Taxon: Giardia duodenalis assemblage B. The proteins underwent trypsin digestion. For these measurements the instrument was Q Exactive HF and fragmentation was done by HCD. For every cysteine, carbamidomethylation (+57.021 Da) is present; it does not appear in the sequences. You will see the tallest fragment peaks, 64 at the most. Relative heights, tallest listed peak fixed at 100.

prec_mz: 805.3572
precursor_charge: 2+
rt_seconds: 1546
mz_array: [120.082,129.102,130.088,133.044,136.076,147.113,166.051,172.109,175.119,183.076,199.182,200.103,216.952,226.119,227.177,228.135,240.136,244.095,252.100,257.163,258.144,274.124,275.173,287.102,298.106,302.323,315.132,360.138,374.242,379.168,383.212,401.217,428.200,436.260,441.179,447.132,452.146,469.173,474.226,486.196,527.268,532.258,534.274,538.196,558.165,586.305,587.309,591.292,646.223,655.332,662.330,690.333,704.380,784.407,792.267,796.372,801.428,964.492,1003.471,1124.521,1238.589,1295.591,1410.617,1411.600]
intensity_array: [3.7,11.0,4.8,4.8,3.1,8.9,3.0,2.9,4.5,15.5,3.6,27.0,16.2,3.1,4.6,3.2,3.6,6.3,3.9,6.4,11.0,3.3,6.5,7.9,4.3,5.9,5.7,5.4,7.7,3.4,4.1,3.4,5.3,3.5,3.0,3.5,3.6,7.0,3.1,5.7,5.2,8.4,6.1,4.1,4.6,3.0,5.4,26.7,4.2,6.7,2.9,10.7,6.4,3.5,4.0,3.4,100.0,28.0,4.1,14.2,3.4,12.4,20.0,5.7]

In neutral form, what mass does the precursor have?
The calculation (m/z − 1.00728) × 2 returns 1608.700 Da.

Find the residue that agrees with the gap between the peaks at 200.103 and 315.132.
The gap amounts to 115.029; the matching residue is aspartate (D) at residue mass 115.027.

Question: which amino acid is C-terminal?
That is lysine (K).

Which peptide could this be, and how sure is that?
1. AQDGNCYPLGCVQK (prob. 99%)

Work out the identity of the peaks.
y7 (801.428), y8 (964.492), b2 (200.103), y5 (591.292), y12 (1410.617), b2-NH3 (183.076), y9 (1124.521), y11 (1295.591), y1-H2O (129.102), y2-NH3 (258.144), y1 (147.113), y3 (374.242), b5-NH3 (469.173), y2 (275.173), y6 (704.380), y2-H2O (257.163), internal-QD (244.095), y4 (534.274), b5 (486.196), b3 (315.132), internal-PLGC (428.200), internal-PLGCV (527.268), y1-NH3 (130.088), imm C(cam) (133.044), b3-NH3 (298.106), b6 (646.223), b7-NH3 (792.267), y7-NH3 (784.407), internal-DGNC (447.132), y10 (1238.589), y7++ (401.217), internal-VQ (228.135), imm Y (136.076), a2 (172.109)

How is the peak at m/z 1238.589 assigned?
What appears at m/z 1238.589 is y10, namely the last 10 residues (NCYPLGCVQK), charge 1+.